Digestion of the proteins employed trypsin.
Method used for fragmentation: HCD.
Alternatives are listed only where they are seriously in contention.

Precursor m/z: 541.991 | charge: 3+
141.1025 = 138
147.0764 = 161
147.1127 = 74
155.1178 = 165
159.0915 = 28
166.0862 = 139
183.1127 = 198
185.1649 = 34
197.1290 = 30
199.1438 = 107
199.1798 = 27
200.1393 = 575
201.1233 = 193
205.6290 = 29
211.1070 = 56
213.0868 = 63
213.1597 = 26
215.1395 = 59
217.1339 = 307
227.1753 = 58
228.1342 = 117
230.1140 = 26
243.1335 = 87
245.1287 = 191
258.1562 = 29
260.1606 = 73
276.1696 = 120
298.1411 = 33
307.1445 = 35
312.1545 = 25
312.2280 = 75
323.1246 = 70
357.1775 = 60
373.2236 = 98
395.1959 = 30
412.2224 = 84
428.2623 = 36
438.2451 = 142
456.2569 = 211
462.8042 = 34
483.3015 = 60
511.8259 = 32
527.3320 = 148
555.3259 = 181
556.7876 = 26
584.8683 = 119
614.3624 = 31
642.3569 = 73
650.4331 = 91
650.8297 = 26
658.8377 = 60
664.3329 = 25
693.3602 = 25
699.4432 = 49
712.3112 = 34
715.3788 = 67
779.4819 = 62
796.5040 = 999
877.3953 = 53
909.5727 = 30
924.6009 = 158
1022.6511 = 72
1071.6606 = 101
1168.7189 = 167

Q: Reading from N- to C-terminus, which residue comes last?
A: Residue: glutamine (Q).

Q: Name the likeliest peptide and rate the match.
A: NIEVPFKPARVILQ (confidence 0.99)

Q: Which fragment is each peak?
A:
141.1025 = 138 unknown
147.0764 = 161 y1
147.1127 = 74 unknown
155.1178 = 165 unknown
159.0915 = 28 unknown
166.0862 = 139 unknown
183.1127 = 198 unknown
185.1649 = 34 internal VI-CO
197.1290 = 30 internal VP
199.1438 = 107 unknown
199.1798 = 27 internal IL-CO
200.1393 = 575 a2
201.1233 = 193 unknown
205.6290 = 29 unknown
211.1070 = 56 b2-NH3
213.0868 = 63 unknown
213.1597 = 26 internal VI
215.1395 = 59 unknown
217.1339 = 307 internal PF-CO
227.1753 = 58 internal IL
228.1342 = 117 b2
230.1140 = 26 unknown
243.1335 = 87 y2-NH3
245.1287 = 191 internal PF
258.1562 = 29 unknown
260.1606 = 73 y2
276.1696 = 120 internal FK
298.1411 = 33 unknown
307.1445 = 35 unknown
312.1545 = 25 unknown
312.2280 = 75 unknown
323.1246 = 70 unknown
357.1775 = 60 b3
373.2236 = 98 internal PFK
395.1959 = 30 unknown
412.2224 = 84 unknown
428.2623 = 36 unknown
438.2451 = 142 unknown
456.2569 = 211 unknown
462.8042 = 34 y8²⁺
483.3015 = 60 unknown
511.8259 = 32 unknown
527.3320 = 148 unknown
555.3259 = 181 unknown
556.7876 = 26 unknown
584.8683 = 119 y10²⁺
614.3624 = 31 unknown
642.3569 = 73 unknown
650.4331 = 91 internal PARVIL
650.8297 = 26 unknown
658.8377 = 60 unknown
664.3329 = 25 unknown
693.3602 = 25 unknown
699.4432 = 49 y6
712.3112 = 34 unknown
715.3788 = 67 unknown
779.4819 = 62 y7-NH3
796.5040 = 999 y7
877.3953 = 53 unknown
909.5727 = 30 unknown
924.6009 = 158 y8
1022.6511 = 72 unknown
1071.6606 = 101 y9
1168.7189 = 167 y10

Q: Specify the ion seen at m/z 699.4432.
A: You are looking at y6 at m/z 699.4432, which corresponds to the last 6 residues (ARVILQ), charge 1+.

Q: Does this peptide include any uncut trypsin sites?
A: 1; cleavage was missed after R10.

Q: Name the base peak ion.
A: Peak m/z 796.5040 -> y7: the last 7 residues (PARVILQ), charge 1+.

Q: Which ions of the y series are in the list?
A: y1, y2, y6, y7, y8, y9 and y10.